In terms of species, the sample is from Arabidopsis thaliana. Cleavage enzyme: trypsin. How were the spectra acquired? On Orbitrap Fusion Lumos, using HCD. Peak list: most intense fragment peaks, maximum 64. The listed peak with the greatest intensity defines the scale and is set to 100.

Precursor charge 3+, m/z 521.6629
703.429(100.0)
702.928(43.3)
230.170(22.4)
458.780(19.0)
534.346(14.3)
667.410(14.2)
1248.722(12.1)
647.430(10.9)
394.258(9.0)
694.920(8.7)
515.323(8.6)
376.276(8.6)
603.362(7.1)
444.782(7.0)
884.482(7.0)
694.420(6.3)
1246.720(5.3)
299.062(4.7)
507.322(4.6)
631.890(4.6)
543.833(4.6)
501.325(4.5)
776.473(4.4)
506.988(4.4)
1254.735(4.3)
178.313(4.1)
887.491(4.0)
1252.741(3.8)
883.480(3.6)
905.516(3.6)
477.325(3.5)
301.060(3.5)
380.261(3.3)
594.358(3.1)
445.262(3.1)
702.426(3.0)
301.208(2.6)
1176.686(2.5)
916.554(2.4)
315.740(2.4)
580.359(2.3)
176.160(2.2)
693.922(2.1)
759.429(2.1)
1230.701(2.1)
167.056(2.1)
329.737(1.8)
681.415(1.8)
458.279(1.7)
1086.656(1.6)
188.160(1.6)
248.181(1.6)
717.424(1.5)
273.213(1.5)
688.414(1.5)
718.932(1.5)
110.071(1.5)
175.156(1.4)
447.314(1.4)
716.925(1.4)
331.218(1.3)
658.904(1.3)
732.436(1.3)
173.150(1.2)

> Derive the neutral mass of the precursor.
The neutral mass is 1561.967 Da, from (m/z − 1.00728) × 3.

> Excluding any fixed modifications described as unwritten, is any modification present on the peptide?
Yes. What should be reported: a TMT 6/10/11-plex tag on the N-terminus, a TMT 6/10/11-plex tag on K2 and a TMT 6/10/11-plex tag on K8.

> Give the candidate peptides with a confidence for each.
(tmt)-AK(tmt)EELGTK(tmt) [confident]

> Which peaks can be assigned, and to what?
  230.170 tag ion
  273.213 a1
  301.208 b1
  329.737 b2(2+)
  376.276 y1
  394.258 b3(2+)
  458.780 b4(2+)
  477.325 y2
  515.323 b5(2+)
  534.346 y3
  543.833 b6(2+)
  594.358 b7(2+)
  631.890 y7(2+)
  647.430 y4
  776.473 y5
  905.516 y6
  916.554 b4
  1086.656 b6

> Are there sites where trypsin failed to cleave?
It contains 1, located after K2.

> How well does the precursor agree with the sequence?
Against the calculated m/z of 521.6622, the error is +1.3 ppm.